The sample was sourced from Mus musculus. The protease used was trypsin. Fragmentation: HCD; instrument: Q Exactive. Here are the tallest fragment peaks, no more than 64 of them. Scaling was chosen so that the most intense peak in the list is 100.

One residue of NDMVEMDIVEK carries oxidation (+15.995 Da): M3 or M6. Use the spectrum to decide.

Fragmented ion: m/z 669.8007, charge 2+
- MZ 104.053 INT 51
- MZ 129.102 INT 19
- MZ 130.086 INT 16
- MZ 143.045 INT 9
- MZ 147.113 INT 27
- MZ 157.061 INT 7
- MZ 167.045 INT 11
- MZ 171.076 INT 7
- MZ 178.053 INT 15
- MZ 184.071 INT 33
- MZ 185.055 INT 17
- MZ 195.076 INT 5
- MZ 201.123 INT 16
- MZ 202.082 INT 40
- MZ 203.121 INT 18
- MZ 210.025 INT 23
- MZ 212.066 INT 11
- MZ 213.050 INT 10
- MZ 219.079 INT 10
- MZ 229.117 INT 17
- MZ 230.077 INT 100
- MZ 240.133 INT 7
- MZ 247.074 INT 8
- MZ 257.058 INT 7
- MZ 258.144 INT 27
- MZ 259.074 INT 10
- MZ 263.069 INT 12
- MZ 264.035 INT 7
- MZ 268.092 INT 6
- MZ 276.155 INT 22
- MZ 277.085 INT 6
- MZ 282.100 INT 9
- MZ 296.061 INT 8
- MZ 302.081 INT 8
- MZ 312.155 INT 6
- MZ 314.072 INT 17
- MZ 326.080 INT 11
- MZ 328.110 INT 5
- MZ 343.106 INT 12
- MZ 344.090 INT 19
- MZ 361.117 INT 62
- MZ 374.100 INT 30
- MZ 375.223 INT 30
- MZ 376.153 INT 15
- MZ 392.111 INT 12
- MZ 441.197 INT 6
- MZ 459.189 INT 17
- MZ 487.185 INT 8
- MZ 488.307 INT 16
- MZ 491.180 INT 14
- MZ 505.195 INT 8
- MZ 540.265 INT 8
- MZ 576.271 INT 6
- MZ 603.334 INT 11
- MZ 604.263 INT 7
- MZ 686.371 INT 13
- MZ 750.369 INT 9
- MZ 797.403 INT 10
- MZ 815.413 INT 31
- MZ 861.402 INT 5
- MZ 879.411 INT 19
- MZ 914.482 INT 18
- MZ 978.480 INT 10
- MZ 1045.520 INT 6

Checked against b3 at 361.117, y7 at 879.411 and y8 at 978.480: M6 fits, no fit for M3. Site assignment: M6 (NDMVEM(+15.99)DIVEK).

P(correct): 0.99
Explained peaks:
  104.053 immonium M
  129.102 y1-H2O
  130.086 y1-NH3
  147.113 y1
  201.123 int. VE-CO
  202.082 a2
  212.066 b2-H2O
  213.050 b2-NH3
  219.079 int. DM-CO
  229.117 int. VE
  230.077 b2
  247.074 int. DM
  258.144 y2-H2O
  259.074 int. EM(+15.99)-H2O
  263.069 int. M(+15.99)D
  276.155 y2
  277.085 int. EM(+15.99)
  343.106 b3-H2O
  344.090 b3-NH3
  361.117 b3
  374.100 int. EM(+15.99)D-H2O
  375.223 y3
  376.153 int. VEM(+15.99)
  392.111 int. EM(+15.99)D
  488.307 y4
  491.180 int. VEM(+15.99)D
  505.195 int. EM(+15.99)DI
  603.334 y5
  604.263 y10-NH3++
  686.371 y6-CH4SO
  750.369 y6
  815.413 y7-CH4SO
  861.402 y7-H2O
  879.411 y7
  914.482 y8-CH4SO
  978.480 y8
  1045.520 y9-CH4SO